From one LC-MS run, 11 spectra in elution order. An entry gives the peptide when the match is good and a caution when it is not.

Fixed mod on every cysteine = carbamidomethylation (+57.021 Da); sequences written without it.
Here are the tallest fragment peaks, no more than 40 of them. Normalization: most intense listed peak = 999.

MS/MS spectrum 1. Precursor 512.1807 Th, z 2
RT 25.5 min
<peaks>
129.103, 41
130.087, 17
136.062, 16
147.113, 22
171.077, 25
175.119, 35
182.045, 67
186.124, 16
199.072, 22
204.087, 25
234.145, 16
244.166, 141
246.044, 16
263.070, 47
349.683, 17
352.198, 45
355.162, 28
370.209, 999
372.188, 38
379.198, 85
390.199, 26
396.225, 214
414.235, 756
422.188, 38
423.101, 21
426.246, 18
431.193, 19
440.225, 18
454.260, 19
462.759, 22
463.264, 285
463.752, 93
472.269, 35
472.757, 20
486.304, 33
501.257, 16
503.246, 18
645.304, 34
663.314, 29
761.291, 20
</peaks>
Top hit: DM[Oxidation]CLS[Phospho]SSK
Reliability: 55%
Not ruled out: DM[Oxidation]CLSS[Phospho]SK, 30%; something unlisted, 15%
Positional isomers that this scan does not fully resolve.
Annotation for the first candidate:
- 263.070: b2+
- 129.103: y1-H2O+
- 663.314: y6-H3PO4+
- 390.199: y4-H3PO4+
- 147.113: y1+
- 199.072: b2-CH4SO+
- 423.101: b3+
- 761.291: y6+
- 130.087: y1-NH3+
- 234.145: y2+

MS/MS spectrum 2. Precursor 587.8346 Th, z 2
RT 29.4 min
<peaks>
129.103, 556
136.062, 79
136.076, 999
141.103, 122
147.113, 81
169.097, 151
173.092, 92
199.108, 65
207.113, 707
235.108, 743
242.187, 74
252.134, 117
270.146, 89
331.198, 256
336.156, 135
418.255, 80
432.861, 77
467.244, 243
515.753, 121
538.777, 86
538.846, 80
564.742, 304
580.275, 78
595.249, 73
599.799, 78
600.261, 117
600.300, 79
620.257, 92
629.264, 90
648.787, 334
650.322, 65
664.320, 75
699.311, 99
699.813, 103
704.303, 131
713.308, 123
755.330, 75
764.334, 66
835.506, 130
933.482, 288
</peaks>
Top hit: KIPLKPS[Phospho]PSK
Reliability: 90%
Not ruled out: none found
Molecular formula: C51H92N13O16P; Bond coverage: 4 of 9; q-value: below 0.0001
Annotation:
- 129.103: y1-H2O+
- 933.482: y8+
- 331.198: y3+
- 467.244: y8++
- 835.506: y8-H3PO4+
- 147.113: y1+
- 418.255: y8-H3PO4++
- 538.846: p-H3PO4++
- 242.187: b2+
- 595.249: y5+

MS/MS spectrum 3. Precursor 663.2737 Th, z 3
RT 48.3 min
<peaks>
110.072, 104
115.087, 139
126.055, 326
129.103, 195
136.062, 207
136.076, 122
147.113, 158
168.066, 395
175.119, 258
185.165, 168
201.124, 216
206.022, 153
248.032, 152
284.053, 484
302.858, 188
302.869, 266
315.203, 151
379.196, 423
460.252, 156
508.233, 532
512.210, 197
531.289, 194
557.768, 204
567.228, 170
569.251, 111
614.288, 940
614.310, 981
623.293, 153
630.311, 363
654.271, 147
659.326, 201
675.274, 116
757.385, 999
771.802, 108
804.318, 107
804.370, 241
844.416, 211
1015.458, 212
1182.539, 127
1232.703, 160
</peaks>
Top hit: AAS[Phospho]DGQYENQSPEATSPR
Reliability: 90%
Not ruled out: none found
Molecular formula: C77H119N24O36P; Bond coverage: 5 of 17; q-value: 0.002
Annotation:
- 757.385: y7+
- 379.196: y7++
- 175.119: y1+
- 844.416: y8+
- 512.210: b6-H3PO4+
- 531.289: y5+
- 460.252: y4+
- 115.087: a2+
- 136.076: Y immonium
- 675.274: b7-H3PO4+
- 804.318: b8-H3PO4+

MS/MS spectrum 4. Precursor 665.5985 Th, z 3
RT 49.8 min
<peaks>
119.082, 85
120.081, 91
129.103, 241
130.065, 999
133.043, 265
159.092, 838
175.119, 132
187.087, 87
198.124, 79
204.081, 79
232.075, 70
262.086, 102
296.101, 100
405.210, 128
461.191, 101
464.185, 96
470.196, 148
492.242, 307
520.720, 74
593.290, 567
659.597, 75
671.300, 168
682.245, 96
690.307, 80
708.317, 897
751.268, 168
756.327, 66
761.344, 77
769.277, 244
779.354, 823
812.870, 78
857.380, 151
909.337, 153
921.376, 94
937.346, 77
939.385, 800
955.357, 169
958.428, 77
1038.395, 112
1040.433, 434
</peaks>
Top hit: KS[Phospho]PSSDSWTCADTSTER
Reliability: 90%
Not ruled out: none found
Molecular formula: C76H120N23O36PS; Bond coverage: 11 of 16; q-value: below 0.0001
Annotation:
- 708.317: y6+
- 159.092: W immonium
- 779.354: y7+
- 939.385: y8+
- 593.290: y5+
- 1040.433: y9+
- 492.242: y4+
- 133.043: C(cam) immonium
- 769.277: b7+
- 955.357: b8+
- 751.268: b7-H2O+
- 671.300: b7-H3PO4+
- 857.380: b8-H3PO4+
- 470.196: y8++
- 175.119: y1+
- 405.210: y3+
- 1038.395: b9-H2O+
- 262.086: int. TC
- 461.191: y8-H2O++
- 296.101: b2+
- 682.245: b6+
- 921.376: y8-H2O+
- 690.307: y6-H2O+
- 204.081: int. CA-CO
- 198.124: b2-H3PO4+
- 958.428: b9-H3PO4+
- 761.344: y7-H2O+
- 937.346: b8-H2O+
- 659.597: p-H2O+++
- 520.720: y9++
- 232.075: int. CA

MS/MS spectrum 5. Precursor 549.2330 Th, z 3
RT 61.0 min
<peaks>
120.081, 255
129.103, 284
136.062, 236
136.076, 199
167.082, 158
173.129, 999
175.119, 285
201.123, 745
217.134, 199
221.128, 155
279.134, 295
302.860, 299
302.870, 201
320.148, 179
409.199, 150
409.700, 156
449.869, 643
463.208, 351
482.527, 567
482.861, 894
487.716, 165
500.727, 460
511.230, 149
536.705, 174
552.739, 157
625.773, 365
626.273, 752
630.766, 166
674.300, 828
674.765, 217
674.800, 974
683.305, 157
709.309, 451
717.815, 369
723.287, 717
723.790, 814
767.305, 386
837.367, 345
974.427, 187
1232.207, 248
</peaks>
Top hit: ISPFEHQT[Phospho]YCQR
Reliability: 99%
Not ruled out: none found
Molecular formula: C68H101N20O24PS; Bond coverage: 6 of 11; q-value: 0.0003
Annotation:
- 173.129: a2+
- 674.800: y10-H3PO4++ isotope
- 482.861: y10+++ isotope
- 674.300: y10-H3PO4++
- 723.790: y10++ isotope
- 626.273: y4+
- 201.123: b2+
- 723.287: y10++
- 482.527: y10+++
- 709.309: y5-H3PO4+
- 717.815: y11-H3PO4++
- 625.773: y9-H3PO4++
- 463.208: y3+
- 837.367: y6-H3PO4+
- 175.119: y1+
- 120.081: F immonium
- 674.765: y9++
- 136.076: Y immonium
- 974.427: y7-H3PO4+
- 536.705: y7++
- 487.716: y7-H3PO4++
- 511.230: int. PFEH

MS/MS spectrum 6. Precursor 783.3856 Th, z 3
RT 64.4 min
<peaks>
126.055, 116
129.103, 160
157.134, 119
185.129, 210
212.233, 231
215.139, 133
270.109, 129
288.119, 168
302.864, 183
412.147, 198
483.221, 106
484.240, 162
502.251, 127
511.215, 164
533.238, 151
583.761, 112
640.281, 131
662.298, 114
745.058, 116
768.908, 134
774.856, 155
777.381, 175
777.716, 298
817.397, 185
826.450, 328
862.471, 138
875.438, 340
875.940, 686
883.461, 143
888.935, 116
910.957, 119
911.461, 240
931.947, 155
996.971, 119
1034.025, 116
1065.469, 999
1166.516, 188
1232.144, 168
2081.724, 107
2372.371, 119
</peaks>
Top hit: LATAESAAPHGSLGHAGLPQS[Phospho]PAK
Reliability: 55%
Not ruled out: something unlisted, 45%
Annotation:
- 777.716: p-NH3+++
- 185.129: b2+
- 817.397: y16++
- 777.381: p-H2O+++
- 129.103: y1-H2O+
- 931.947: y19++
- 157.134: a2+

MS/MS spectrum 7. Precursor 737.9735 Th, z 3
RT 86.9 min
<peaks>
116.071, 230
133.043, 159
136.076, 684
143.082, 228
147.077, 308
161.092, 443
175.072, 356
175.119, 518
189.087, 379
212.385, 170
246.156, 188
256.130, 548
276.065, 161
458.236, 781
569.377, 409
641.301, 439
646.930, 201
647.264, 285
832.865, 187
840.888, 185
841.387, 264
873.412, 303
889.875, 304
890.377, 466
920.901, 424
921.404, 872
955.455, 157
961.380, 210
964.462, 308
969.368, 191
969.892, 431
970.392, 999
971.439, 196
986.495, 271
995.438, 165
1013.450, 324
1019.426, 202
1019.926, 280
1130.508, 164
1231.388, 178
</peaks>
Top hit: SSVCDCDALHDSES[Phospho]PLLAR
Reliability: 60%
Not ruled out: SSVCDCDALHDS[Phospho]ESPLLAR, 30%
Positional isomers that this scan does not fully resolve.
Annotation for the first candidate:
- 921.404: y16-H3PO4++ isotope
- 256.130: b3-H2O+
- 175.119: y1+
- 890.377: y15++ isotope
- 969.892: y16++
- 920.901: y16-H3PO4++
- 569.377: y5+
- 175.072: b2+
- 147.077: a2+
- 889.875: y15++
- 647.264: y16+++ isotope
- 1019.926: y17++ isotope
- 841.387: y15-H3PO4++ isotope
- 961.380: y16-NH3++
- 1019.426: y17++
- 646.930: y16+++
- 246.156: y2+
- 840.888: y15-H3PO4++
- 133.043: C(cam) immonium

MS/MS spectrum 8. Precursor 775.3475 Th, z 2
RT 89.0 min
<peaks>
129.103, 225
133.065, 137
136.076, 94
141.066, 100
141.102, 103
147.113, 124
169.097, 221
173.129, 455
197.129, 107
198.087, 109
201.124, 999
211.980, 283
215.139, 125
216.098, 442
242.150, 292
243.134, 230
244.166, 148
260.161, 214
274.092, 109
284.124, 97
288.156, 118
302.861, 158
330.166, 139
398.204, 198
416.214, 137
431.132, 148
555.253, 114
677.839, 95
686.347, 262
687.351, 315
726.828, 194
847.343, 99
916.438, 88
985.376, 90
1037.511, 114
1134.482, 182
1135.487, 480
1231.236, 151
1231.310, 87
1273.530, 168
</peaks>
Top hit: SLSQPSPS[Phospho]PAGGGSQL
Reliability: 50%
Not ruled out: SLSQPS[Phospho]PSPAGGGSQL, 40%
Positional isomers that this scan does not fully resolve.
Annotation for the first candidate:
- 201.124: b2+
- 173.129: a2+
- 242.150: y2-H2O+
- 686.347: y8+
- 243.134: y2-NH3+
- 260.161: y2+
- 398.204: b4-H2O+
- 1134.482: y12+
- 330.166: y3-NH3+
- 416.214: b4+
- 288.156: b3+

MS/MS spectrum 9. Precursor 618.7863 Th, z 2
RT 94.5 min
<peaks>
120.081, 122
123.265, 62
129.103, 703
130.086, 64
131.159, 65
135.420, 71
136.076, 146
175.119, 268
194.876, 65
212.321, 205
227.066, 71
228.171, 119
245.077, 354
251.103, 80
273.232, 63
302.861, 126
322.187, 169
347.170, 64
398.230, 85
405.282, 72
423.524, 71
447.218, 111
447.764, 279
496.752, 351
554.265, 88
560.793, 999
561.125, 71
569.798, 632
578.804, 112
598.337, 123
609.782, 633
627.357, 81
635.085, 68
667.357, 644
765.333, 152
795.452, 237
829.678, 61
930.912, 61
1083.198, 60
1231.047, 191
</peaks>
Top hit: EDVKS[Phospho]YLFR
Reliability: 99%
Not ruled out: none found
Molecular formula: C53H82N13O19P; Bond coverage: 7 of 8; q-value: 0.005
Annotation:
- 667.357: y5-H3PO4+
- 609.782: p-H2O++
- 569.798: p-H3PO4++
- 245.077: b2+
- 496.752: y7++
- 447.764: y7-H3PO4++
- 175.119: y1+
- 795.452: y6-H3PO4+
- 322.187: y2+
- 765.333: y5+
- 136.076: Y immonium
- 598.337: y4+
- 120.081: F immonium
- 228.171: int. VK
- 447.218: y6++
- 554.265: y8++
- 398.230: y6-H3PO4++
- 227.066: b2-H2O+

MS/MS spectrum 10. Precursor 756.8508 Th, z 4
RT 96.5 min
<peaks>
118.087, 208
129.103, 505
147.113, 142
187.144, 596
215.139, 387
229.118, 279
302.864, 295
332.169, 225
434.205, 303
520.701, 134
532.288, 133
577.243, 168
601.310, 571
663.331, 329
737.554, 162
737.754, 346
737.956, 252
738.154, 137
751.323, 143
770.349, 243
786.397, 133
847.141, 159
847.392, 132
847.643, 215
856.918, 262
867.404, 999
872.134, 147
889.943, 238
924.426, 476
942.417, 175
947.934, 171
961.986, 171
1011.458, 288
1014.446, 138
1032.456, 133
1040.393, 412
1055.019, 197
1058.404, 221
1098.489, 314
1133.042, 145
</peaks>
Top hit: RFPEAPSCSVSISHVGPIADSS[Phospho]PASSSSK
Reliability: 20%
Not ruled out: RFPEAPSCSVS[Phospho]ISHVGPIADSSPASSSSK, 15%; RFPEAPSCSVSISHVGPIADS[Phospho]SPASSSSK, 10%; RFPEAPSCSVSIS[Phospho]HVGPIADSSPASSSSK, 10%; something unlisted, 45%
Positional isomers that this scan does not fully resolve.
Annotation for the first candidate:
- 601.310: b5+
- 129.103: y1-H2O+
- 663.331: y7+
- 332.169: y7++
- 147.113: y1+
- 1014.446: b9-H2O+
- 1032.456: b9+

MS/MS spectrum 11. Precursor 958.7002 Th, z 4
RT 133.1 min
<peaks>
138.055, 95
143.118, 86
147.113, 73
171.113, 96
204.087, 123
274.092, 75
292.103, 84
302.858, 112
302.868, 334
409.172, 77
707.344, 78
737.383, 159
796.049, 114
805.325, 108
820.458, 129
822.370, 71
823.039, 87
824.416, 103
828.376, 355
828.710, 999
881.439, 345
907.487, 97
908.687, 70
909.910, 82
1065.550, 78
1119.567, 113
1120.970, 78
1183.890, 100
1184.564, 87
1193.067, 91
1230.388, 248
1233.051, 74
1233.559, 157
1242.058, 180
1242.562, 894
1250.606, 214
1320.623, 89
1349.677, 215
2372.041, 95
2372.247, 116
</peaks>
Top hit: GIDPPQVLSPDMVPPSERGT[Phospho]PGPDSSGSLGSGEFTGVK
Reliability: 30%
Not ruled out: GIDPPQVLSPDMVPPSERGTPGPDSSGS[Phospho]LGSGEFTGVK, 15%; GIDPPQVLSPDMVPPSERGTPGPDS[Phospho]SGSLGSGEFTGVK, 15%; GIDPPQVLSPDMVPPS[Phospho]ERGTPGPDSSGSLGSGEFTGVK, 15%; something unlisted, 25%
Positional isomers that this scan does not fully resolve.
Annotation for the first candidate:
- 828.710: y25+++ isotope
- 828.376: y25+++
- 881.439: y9+
- 1349.677: b13+
- 1250.606: b12+
- 1242.058: y25++
- 737.383: y7+
- 1233.559: y25-H2O++ isotope
- 820.458: b8+
- 1119.567: b11+
- 824.416: y8+
- 907.487: b9+
- 171.113: b2+
- 1193.067: y25-H3PO4++
- 143.118: a2+
- 1233.051: y25-H2O++
- 147.113: y1+

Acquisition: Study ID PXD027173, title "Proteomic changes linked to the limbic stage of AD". Organism(s): Homo sapiens. Recorded for this sample: material: brain tissue, entorhinal cortex; clinical group: Alzheimer's disease (Braak stage III-IV); extract: Fe(III)-IMAC phosphopeptide enrichment. The proteins had been digested by trypsin. MS instrument: Q Exactive HF | fragmentation: HCD.